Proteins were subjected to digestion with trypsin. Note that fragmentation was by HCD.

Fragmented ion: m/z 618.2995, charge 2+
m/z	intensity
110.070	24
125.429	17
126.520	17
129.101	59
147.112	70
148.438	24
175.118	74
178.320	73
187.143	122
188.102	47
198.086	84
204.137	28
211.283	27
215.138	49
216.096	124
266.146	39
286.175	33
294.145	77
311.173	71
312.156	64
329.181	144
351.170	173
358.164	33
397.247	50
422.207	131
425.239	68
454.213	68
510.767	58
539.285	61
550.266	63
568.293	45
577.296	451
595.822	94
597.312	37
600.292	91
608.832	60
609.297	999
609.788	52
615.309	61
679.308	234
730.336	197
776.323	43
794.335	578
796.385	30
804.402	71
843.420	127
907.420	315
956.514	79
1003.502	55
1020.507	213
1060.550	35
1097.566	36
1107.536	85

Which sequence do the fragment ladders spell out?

The precursor appears at m/z 618.2995 with charge 2+; its neutral mass is 1234.584 Da.

y ladder from the C-terminus, baseline water + proton = 19.018:
y1 147.112: +128.094 = K
y2 294.145: +147.033 = M(+15.99)
y3 351.170: +57.025 = G
y4 422.207: +71.037 = A
y5 550.266: +128.059 = Q
y6 679.308: +129.042 = E
y7 794.335: +115.027 = D
y8 907.420: +113.085 = L/I
y9 1020.507: +113.087 = L/I
y10 1107.536: +87.029 = S
Step from the last y ion to MH+: 128.06 = Q

b series | from N-terminus | start H+ (1.007):
b2 216.096: +215.089 = a gap, perhaps N + T, or Q + S
b3 329.181: +113.085 = L/I

QSLLDEQAGM[Oxidation]K, calculated mass 1234.586 Da, is the peptide that was matched. These steps cannot tell L from I.

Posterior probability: 99%
Annotation:
129.101: y1-H2O
147.112: y1
188.102: a2
198.086: b2-H2O
216.096: b2
294.145: y2
311.173: b3-H2O
312.156: b3-NH3
329.181: b3
351.170: y3
358.164: LDE internal
422.207: y4
425.239: b4-NH3
454.213: y8++
539.285: b5-H2O
550.266: y5
609.297: precursor-H2O++
609.788: precursor-NH3++
615.309: y6-CH4SO
679.308: y6
730.336: y7-CH4SO
776.323: y7-H2O
794.335: y7
796.385: b7-H2O
843.420: y8-CH4SO
907.420: y8
1020.507: y9
1107.536: y10